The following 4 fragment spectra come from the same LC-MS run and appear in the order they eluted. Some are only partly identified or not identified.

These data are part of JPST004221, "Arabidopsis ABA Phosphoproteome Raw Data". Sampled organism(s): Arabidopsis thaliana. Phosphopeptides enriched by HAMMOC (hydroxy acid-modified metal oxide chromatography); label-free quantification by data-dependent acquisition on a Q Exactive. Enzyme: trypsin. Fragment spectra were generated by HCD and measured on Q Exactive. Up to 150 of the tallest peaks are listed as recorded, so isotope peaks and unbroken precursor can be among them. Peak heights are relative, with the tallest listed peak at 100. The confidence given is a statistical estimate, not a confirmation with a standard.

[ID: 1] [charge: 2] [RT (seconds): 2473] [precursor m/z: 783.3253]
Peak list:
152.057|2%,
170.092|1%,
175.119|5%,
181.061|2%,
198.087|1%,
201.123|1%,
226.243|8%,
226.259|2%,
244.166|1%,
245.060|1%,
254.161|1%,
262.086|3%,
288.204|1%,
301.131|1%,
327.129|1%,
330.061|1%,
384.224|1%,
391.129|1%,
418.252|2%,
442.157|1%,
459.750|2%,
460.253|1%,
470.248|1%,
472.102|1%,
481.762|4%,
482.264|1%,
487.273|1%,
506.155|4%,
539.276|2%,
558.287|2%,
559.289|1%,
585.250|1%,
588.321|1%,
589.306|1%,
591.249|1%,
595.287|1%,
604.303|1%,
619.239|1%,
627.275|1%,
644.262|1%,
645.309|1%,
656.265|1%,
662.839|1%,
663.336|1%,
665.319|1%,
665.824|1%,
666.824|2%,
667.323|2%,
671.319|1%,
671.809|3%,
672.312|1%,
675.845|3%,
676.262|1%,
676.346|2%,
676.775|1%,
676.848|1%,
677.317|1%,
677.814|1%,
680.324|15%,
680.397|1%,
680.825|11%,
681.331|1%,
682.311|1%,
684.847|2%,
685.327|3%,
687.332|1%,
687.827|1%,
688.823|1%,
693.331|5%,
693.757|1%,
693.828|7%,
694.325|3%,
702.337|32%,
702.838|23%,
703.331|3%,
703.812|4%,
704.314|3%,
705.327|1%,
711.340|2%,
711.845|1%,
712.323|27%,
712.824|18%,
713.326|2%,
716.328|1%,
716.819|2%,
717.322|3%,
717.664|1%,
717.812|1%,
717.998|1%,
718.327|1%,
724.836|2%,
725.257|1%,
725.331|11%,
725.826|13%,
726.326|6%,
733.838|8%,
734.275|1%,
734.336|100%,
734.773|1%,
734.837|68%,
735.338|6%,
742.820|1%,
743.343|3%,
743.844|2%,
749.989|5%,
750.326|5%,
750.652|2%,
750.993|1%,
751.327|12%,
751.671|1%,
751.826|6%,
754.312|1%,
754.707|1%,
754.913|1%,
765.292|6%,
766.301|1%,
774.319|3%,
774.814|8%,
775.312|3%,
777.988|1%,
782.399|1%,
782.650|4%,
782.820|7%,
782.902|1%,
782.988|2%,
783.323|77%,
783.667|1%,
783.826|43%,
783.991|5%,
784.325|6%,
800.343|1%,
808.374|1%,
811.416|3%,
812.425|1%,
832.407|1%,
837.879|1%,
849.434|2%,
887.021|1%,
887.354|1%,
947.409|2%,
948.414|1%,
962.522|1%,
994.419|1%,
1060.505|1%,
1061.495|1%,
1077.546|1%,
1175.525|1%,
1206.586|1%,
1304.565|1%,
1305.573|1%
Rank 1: NM(ox)EDIFNTS(ph)SRR (0.85); NM(ox)EDIFNTSS(ph)RR (0.10)
Molecular formula: C59H97N20O26PS
Explained intensity: 53%
Precursor neutral mass: 1564.636 Da
Peak identities (best match):
ion	m/z
y1	175.119
b2-CH4SO	198.087
b2-NH3	245.060
b2	262.086
b3-CH4SO	327.129
b3	391.129
y3	418.252
b4-CH4SO	442.157
y8-H3PO4(2+)	481.762
y8-H3PO4(2+) M+1	482.264
y4-H3PO4	487.273
b4	506.155
y9-H3PO4(2+)	539.276
y4	585.250
y5-H3PO4	588.321
b5	619.239
y11-H3PO4(2+)	677.317
y11-H3PO4(2+) M+1	677.814
precursor-H3PO4(2+)	734.336
precursor-H3PO4(2+) M+1	734.837
precursor-H3PO4(2+) M+2	735.338
precursor-CH4SO(2+)	751.327
precursor-CH4SO(2+) M+1	751.826
precursor-H2O(2+)	774.319
precursor-NH3(2+)	774.814
precursor-NH3(2+) M+1	775.312
precursor(2+)	783.323
precursor(2+) M+1	783.826
precursor(2+) M+2	784.325
y6	800.343
y7-H3PO4	849.434
y7	947.409
y7 M+1	948.414
y8-H3PO4	962.522
y9-H3PO4	1077.546
y9	1175.525
y10-H3PO4	1206.586
y10	1304.565
y10 M+1	1305.573

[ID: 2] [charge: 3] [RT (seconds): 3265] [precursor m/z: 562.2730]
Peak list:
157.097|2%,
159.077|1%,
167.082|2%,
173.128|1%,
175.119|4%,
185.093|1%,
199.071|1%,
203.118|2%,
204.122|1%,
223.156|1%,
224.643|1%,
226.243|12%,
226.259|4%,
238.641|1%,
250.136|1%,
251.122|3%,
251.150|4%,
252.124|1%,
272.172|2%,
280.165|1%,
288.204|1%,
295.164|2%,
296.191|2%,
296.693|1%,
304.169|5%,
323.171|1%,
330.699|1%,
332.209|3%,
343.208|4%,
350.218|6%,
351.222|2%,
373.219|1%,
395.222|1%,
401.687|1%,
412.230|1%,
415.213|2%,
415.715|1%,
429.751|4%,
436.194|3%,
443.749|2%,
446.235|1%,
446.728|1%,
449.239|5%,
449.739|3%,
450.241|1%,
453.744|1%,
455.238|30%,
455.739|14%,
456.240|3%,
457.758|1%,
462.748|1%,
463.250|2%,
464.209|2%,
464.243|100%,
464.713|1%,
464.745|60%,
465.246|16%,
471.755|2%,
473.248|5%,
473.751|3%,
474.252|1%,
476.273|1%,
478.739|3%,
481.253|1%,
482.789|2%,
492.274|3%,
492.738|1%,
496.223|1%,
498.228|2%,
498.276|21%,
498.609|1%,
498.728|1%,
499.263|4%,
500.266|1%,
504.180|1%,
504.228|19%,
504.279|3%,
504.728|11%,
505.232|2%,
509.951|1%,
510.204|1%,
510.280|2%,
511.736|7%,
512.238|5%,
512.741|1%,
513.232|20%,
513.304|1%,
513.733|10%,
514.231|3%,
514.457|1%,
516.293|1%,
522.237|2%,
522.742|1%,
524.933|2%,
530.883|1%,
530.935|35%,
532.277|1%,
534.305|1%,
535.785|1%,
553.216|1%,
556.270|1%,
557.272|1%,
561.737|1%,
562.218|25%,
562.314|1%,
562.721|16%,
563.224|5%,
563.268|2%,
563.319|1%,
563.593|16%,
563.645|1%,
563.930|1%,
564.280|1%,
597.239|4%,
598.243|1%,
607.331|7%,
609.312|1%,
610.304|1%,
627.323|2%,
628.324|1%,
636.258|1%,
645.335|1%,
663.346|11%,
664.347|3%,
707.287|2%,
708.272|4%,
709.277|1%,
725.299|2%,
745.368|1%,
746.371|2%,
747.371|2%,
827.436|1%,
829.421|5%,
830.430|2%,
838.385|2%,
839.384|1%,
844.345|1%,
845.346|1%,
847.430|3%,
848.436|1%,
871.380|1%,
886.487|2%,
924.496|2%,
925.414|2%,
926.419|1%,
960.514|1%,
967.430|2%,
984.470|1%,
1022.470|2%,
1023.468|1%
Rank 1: HLVPSEPSLQSS(ph)PAR (0.90); HLVPSEPSLQS(ph)SPAR (0.05)
Molecular formula: C69H114N21O26P
Explained intensity: 17%
Precursor neutral mass: 1683.797 Da
Peak identities (best match):
ion	m/z
y1	175.119
a2	223.156
y5-H3PO4(2+)	250.136
b2	251.150
b6-H2O(2+)	323.171
b3-H2O	332.209
y3	343.208
b3	350.218
b3 M+1	351.222
y4-H3PO4	412.230
b8-H2O(2+)	415.213
b8-H2O(2+) M+1	415.715
y9-H3PO4(2+)	462.748
b9-H2O(2+)	471.755
y5-H3PO4	499.263
y5-H3PO4 M+1	500.266
y4	510.204
y9(2+)	511.736
y9(2+) M+1	512.238
y9(2+) M+2	512.741
b5-H2O	516.293
b5	534.305
b10-H2O(2+)	535.785
precursor-H2O(3+)	556.270
y5	597.239
y5 M+1	598.243
y6-H3PO4	627.323
y6-H3PO4 M+1	628.324
b6-H2O	645.335
b6	663.346
b6 M+1	664.347
y6-H2O	707.287
y6-NH3	708.272
y6-NH3 M+1	709.277
y6	725.299
y8-H3PO4	827.436
b8-H2O	829.421
b8-H2O M+1	830.430
y7	838.385
y7 M+1	839.384
b8	847.430
b8 M+1	848.436
y9-H3PO4	924.496
y8	925.414
y8 M+1	926.419
b9	960.514
y9	1022.470
y9 M+1	1023.468

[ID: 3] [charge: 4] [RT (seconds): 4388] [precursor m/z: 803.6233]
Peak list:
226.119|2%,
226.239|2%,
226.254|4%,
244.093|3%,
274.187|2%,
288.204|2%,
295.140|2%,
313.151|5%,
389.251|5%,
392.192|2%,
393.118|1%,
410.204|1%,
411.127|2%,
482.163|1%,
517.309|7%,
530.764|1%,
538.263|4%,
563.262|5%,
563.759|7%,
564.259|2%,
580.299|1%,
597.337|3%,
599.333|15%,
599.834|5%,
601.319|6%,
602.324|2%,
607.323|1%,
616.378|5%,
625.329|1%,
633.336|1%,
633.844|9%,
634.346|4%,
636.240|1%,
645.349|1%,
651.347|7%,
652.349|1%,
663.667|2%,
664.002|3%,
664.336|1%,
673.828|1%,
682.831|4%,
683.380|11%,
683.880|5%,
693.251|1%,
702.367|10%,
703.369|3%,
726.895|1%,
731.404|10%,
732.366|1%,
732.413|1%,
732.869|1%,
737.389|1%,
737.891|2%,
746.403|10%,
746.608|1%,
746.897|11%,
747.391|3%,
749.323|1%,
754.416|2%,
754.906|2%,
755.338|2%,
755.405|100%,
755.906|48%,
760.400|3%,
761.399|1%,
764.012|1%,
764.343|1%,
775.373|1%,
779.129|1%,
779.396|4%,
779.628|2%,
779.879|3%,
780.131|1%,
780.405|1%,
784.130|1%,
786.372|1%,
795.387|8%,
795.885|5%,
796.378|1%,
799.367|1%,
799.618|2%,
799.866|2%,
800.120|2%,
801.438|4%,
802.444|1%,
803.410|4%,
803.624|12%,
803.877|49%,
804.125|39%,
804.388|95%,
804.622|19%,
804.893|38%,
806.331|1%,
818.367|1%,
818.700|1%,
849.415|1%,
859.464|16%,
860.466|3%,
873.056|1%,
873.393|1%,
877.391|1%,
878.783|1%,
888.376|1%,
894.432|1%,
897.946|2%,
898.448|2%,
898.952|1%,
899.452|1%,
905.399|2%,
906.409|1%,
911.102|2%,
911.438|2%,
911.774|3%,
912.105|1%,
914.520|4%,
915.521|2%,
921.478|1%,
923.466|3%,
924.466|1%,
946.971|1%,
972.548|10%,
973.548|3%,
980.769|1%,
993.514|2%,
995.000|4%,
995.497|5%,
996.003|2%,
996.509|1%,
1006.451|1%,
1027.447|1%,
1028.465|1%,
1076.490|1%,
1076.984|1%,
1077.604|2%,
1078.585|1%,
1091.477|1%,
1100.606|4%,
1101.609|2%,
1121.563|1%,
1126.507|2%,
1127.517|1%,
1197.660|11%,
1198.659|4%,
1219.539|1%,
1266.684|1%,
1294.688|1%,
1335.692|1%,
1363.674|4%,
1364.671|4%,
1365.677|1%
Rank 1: NDNHPQRPPS(ph)PPPPPSAGEVHYYPPEVR (0.90)
Molecular formula: C140H204N41O45P
Explained intensity: 10%
Precursor neutral mass: 3210.464 Da
Peak identities:
ion	m/z
y2	274.187
y8(2+)	530.764
b10-H3PO4(2+)	563.262
y9(2+)	580.299
y5	597.337
y18(3+)	663.667
y18(3+) M+1	664.002
y18(3+) M+2	664.336
b13-NH3(2+)	749.323
y6	760.400
y6 M+1	761.399
precursor-H3PO4(4+)	779.129
precursor-NH3(4+)	799.367
precursor-NH3(4+) M+1	799.618
precursor-NH3(4+) M+2	799.866
precursor-NH3(4+) M+3	800.120
precursor(4+)	803.624
y15(2+)	849.415
y16(2+)	897.946
y16(2+) M+1	898.448
y16(2+) M+2	898.952
y16(2+) M+3	899.452
y24(3+)	911.102
y24(3+) M+1	911.438
y24(3+) M+2	911.774
y24(3+) M+3	912.105
y7	923.466
y7 M+1	924.466
y18(2+)	995.000
y18(2+) M+1	995.497
y18(2+) M+2	996.003
y18(2+) M+3	996.509
b20(2+)	1076.490
b20(2+) M+1	1076.984

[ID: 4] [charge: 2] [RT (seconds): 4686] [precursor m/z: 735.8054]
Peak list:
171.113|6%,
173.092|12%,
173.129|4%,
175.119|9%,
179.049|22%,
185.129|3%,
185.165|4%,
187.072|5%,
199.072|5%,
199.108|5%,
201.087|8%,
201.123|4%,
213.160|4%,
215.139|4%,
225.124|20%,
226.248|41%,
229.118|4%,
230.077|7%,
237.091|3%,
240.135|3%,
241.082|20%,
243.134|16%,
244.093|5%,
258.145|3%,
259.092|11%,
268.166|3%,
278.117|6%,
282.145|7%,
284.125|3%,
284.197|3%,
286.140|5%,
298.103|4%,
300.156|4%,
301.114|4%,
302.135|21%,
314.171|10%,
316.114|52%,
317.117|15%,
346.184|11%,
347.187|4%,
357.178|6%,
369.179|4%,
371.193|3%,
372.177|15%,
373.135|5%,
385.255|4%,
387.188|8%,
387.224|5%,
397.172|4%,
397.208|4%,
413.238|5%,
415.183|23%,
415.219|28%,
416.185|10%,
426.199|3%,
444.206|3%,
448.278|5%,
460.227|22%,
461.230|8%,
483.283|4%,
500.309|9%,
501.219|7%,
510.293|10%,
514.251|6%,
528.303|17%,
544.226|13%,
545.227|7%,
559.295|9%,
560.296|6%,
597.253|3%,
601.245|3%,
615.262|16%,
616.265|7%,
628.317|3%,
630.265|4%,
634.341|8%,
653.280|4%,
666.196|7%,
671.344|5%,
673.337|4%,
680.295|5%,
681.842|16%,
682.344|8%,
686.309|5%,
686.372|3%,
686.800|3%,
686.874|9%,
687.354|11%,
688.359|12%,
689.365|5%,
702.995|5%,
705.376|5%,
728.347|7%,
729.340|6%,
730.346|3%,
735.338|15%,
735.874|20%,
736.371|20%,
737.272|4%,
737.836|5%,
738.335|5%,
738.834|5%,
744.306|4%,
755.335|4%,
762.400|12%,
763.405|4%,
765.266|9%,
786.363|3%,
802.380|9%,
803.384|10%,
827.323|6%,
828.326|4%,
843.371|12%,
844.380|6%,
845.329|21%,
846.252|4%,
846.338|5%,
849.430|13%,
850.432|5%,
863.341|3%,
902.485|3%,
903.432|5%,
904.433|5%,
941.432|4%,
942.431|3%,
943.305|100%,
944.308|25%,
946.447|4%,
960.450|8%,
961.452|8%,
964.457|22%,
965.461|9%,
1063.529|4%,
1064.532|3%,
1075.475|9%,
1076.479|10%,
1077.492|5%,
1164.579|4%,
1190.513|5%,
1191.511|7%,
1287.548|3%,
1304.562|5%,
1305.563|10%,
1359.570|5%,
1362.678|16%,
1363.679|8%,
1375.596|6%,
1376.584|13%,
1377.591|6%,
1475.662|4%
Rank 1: TAELLPPSS(ph)GC(cam)VC(cam) (0.55); TAELLPPS(ph)SGC(cam)VC(cam) (0.40)
Precursor neutral mass: 1469.596 Da
Peak identities (best match):
ion	m/z
b2	173.092
y1	179.049
y2	278.117
internal PPS	282.145
b3-H2O	284.125
b3	302.135
internal AEL	314.171
a4	387.224
b4-H2O	397.208
b4	415.219
a5	500.309
b5-H2O	510.293
b5	528.303
internal PPSS(ph)GC(cam)	666.196
y8-H3PO4	845.329
y7	846.252
y8-H3PO4 M+1	846.338
y8	943.305
y8 M+1	944.308